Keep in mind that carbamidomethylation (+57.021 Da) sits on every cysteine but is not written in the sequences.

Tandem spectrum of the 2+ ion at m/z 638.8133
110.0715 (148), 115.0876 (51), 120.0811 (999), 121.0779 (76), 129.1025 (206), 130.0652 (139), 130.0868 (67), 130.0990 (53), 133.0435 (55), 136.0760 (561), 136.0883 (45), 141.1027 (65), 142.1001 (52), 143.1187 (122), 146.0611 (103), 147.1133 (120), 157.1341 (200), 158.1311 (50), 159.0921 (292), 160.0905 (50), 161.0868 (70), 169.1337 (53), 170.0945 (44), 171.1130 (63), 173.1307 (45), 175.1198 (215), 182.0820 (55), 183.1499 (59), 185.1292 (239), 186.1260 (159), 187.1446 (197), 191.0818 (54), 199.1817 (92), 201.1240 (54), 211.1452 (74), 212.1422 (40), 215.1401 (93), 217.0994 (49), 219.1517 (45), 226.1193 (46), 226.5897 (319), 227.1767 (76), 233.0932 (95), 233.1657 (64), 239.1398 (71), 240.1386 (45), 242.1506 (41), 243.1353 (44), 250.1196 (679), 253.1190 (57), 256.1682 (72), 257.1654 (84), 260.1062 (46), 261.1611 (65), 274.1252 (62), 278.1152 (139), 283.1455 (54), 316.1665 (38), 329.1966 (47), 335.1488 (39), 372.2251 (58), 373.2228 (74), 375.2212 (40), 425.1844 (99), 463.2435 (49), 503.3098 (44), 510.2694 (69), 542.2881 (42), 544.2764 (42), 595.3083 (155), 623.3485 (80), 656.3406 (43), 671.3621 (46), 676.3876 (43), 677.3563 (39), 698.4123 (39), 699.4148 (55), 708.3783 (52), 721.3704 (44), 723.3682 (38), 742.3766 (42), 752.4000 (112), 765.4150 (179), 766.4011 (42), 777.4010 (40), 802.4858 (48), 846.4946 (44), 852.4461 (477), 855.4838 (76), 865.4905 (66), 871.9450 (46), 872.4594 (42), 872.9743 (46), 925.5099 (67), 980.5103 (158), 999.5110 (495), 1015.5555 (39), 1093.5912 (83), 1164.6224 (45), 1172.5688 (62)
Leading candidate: NYFSGLFLCR (confident, 99%)
Mods: only the fixed ones | Matched intensity: 39% | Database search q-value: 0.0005 | Neutral mass: 1275.612 Da | Residues whose order the peaks leave open: N1-Y2, F7-L8
Explained peaks:
120.0811 F immonium
133.0435 C(cam) immonium
136.0760 Y immonium
175.1198 y1
250.1196 a2
260.1062 b2-H2O
278.1152 b2
335.1488 y2
425.1844 b3
595.3083 y4
708.3783 y5
765.4150 y6
852.4461 y7
999.5110 y8

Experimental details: Organism: Arabidopsis thaliana. Sample conditions: strain: Col-0; genotype: wild type; treatment: 15N metabolic labelling. The proteins underwent trypsin digestion. Instrument used: Orbitrap Exploris 240. Fragmentation used: HCD.